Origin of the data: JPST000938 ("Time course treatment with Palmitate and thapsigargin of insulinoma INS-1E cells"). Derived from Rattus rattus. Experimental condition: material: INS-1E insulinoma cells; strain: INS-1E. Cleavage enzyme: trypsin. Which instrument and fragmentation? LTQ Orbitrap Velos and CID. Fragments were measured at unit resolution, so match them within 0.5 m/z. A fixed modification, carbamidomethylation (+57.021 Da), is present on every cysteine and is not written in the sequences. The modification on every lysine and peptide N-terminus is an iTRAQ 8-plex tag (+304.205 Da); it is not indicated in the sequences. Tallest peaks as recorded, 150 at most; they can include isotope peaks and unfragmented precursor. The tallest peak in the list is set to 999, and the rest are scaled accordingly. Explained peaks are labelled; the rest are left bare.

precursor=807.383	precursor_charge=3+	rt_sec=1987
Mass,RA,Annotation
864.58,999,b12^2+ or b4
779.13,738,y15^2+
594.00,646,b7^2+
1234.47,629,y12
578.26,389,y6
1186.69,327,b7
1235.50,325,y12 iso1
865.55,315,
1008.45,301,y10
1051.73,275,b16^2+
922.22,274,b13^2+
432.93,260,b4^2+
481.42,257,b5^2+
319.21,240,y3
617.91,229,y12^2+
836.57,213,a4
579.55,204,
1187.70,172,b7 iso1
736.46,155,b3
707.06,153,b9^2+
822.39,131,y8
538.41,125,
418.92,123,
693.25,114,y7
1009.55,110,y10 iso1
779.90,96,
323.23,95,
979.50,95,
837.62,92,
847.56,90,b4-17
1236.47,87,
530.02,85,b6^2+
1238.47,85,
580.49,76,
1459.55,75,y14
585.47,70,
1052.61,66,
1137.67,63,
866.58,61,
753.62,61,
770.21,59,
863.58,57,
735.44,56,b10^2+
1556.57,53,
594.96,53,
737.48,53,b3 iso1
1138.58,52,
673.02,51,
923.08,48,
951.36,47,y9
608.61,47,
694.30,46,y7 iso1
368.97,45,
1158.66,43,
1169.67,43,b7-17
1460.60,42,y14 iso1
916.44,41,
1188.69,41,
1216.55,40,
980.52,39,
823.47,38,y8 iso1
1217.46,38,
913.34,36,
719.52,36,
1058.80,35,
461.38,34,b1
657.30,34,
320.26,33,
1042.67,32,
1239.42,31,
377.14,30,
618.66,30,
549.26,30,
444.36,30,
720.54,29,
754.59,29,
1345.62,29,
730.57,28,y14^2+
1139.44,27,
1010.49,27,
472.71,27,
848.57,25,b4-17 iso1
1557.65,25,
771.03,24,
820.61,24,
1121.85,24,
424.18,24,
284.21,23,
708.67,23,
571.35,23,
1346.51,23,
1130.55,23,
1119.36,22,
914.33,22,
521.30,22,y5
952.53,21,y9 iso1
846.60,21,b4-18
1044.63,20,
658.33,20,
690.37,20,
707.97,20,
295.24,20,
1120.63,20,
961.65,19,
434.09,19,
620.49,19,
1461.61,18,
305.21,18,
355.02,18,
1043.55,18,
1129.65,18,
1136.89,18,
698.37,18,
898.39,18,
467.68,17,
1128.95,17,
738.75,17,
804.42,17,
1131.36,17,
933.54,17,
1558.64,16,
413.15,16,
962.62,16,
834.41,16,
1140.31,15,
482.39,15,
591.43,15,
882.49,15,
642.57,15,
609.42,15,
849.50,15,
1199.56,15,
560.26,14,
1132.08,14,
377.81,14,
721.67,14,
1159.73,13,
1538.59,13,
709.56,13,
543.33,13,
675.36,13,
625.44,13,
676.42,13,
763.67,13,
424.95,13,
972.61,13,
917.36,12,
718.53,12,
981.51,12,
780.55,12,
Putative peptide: RFQQPPQPEGEEDGSDGSR (firm, 99%)
Modifications: only the fixed ones | Chemical formula: C93[13C]7H154N31[15N]O38 | Monoisotopic mass: 2419.1307 Da | Intensity explained: 65% | Bonds covered: 13 of 18 | Neutral mass: 2419.127 Da | Stretches of unproven order: F2-Q3, P8-E9, S15-D16, G17-R19